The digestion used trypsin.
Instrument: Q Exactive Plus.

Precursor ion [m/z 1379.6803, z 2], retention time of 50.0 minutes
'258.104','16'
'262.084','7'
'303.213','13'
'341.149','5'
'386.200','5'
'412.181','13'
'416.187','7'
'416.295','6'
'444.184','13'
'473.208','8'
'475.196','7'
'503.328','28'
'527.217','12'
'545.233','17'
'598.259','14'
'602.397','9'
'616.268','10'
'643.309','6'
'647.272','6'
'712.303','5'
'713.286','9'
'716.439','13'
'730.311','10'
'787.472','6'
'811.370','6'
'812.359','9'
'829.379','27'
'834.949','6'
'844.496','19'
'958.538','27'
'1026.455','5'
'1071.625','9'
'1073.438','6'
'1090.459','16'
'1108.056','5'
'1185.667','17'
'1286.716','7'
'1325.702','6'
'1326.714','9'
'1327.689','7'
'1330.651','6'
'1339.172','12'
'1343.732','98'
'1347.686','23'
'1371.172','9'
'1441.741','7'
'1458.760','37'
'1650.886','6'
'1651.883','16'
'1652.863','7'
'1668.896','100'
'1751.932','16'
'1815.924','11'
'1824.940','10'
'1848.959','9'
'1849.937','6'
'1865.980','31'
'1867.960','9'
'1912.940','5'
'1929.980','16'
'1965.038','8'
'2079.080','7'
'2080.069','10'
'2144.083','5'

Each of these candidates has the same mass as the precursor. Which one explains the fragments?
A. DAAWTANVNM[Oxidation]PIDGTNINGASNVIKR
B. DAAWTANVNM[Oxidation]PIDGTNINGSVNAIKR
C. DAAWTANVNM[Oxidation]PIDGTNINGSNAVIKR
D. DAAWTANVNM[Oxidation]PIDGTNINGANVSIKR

The answer is DAAWTANVNM[Oxidation]PIDGTNINGANVSIKR, option D. Matches among the b and y ions: 22 for A, 21 for B, 21 for C and 24 for D.

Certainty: 0.99
Assigned peaks:
m/z 258.104: b3
m/z 262.084: internal NM[Oxidation]
m/z 303.213: y2
m/z 386.200: internal TANV
m/z 416.295: y3
m/z 444.184: b4
m/z 473.208: internal M[Oxidation]PID
m/z 475.196: internal NVNM[Oxidation]
m/z 503.328: y4
m/z 527.217: b5-H2O
m/z 545.233: b5
m/z 598.259: b6-H2O
m/z 602.397: y5
m/z 616.268: b6
m/z 712.303: b7-H2O
m/z 713.286: b7-NH3
m/z 716.439: y6
m/z 730.311: b7
m/z 787.472: y7
m/z 811.370: b8-H2O
m/z 812.359: b8-NH3
m/z 829.379: b8
m/z 834.949: y16 2+
m/z 844.496: y8
m/z 958.538: y9
m/z 1026.455: b10-CH4SO
m/z 1071.625: y10
m/z 1073.438: b10-NH3
m/z 1090.459: b10
m/z 1185.667: y11
m/z 1286.716: y12
m/z 1326.714: y13-NH3
m/z 1343.732: y13
m/z 1371.172: precursor-NH3 2+
m/z 1441.741: y14-NH3
m/z 1458.760: y14
m/z 1650.886: y16-H2O
m/z 1651.883: y16-NH3
m/z 1668.896: y16
m/z 1751.932: y17-CH4SO
m/z 1815.924: y17
m/z 1865.980: y18-CH4SO
m/z 1912.940: y18-NH3
m/z 1929.980: y18
m/z 1965.038: y19-CH4SO
m/z 2079.080: y20-CH4SO
m/z 2080.069: y20-CH4SO isotope